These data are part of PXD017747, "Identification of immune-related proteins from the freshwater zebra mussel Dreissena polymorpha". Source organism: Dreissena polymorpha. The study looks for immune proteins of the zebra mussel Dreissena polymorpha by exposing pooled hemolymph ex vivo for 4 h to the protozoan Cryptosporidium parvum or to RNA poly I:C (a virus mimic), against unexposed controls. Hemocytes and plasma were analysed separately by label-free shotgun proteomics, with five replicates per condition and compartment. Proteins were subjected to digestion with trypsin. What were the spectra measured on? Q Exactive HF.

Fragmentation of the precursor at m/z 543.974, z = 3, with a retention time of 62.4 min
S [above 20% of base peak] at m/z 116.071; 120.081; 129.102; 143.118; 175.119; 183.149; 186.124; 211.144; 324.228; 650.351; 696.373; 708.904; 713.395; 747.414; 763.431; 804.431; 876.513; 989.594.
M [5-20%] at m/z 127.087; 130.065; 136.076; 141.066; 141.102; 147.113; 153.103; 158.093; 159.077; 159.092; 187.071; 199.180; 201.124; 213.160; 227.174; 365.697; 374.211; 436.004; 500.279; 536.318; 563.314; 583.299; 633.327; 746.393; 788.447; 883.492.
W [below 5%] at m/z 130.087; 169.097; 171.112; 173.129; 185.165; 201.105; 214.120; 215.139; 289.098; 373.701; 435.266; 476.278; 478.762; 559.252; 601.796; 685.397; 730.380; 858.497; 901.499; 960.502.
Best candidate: NVTRLEIGPNTFIR (prob. 0.99)
Molecular formula: C72H120N22O21 | Monoisotopic mass: 1628.8998 Da | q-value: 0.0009 | Precursor neutral mass: 1628.900 Da
Marked peaks: 650.35 -> y5, 120.08 -> imm(F), 708.90 -> y12++, 186.12 -> a2, 175.12 -> y1, 713.40 -> b6, 804.43 -> y7, 747.41 -> y6, 696.37 -> b6-NH3, 633.33 -> y5-NH3, 374.21 -> y6++, 883.49 -> b8, 365.70 -> y6-NH3++, 500.28 -> int TRLE, 158.09 -> y1-NH3, 536.32 -> y4, 685.40 -> a6, 435.27 -> y3, 730.38 -> y6-NH3, 214.12 -> b2